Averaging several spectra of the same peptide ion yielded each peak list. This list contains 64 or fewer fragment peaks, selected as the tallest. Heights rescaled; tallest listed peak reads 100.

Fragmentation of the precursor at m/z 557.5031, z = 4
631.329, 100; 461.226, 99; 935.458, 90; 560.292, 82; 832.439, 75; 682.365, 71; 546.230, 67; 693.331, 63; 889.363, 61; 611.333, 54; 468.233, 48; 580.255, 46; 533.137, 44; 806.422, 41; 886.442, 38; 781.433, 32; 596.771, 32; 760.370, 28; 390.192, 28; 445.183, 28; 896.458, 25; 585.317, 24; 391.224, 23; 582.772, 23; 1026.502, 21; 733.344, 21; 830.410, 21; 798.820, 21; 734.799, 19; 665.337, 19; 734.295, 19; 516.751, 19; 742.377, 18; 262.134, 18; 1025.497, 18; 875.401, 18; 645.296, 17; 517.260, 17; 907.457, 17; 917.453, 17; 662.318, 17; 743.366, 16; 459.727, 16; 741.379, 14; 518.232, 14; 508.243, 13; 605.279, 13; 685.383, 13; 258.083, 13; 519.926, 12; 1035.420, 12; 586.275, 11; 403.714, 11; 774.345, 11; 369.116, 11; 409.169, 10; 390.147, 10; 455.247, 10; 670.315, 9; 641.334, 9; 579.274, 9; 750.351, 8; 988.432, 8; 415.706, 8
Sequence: GHTFHLLEPC[+57.0215]C[+57.0215]DEAVAQDK
Probability correct: 0.99
Bond coverage: 13 of 18
Peaks accounted for: 262.134 = y2 +DK, 390.192 = y3 +Q, 461.226 = y4 +A, 560.292 = y5 +V, 631.329 = y6 +A, 760.370 = y7 +E, 875.401 = y8 +D, 1035.420 = y9 +C[+57.0215], 580.255 = b5, 693.331 = b6 +L, 806.422 = b7 +L, 403.714 = b7++, 935.458 = b8 +E, 468.233 = b8++, 516.751 = b9++ +P, 596.771 = b10++ +C[+57.0215], 734.295 = b12++ +C[+57.0215]D, 798.820 = b13++ +E, 742.377 = y7-H2O, 917.453 = b8-H2O, 665.337 = a6, 907.457 = a8, 258.083 = int(PC[+57.0215]), 533.137 = int(PC[+57.0215]C[+57.0215]D), 517.260 = b9++ 13C, 734.799 = b12++ 13C

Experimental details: Material from Zea mays was analysed. Fragmentation | CID.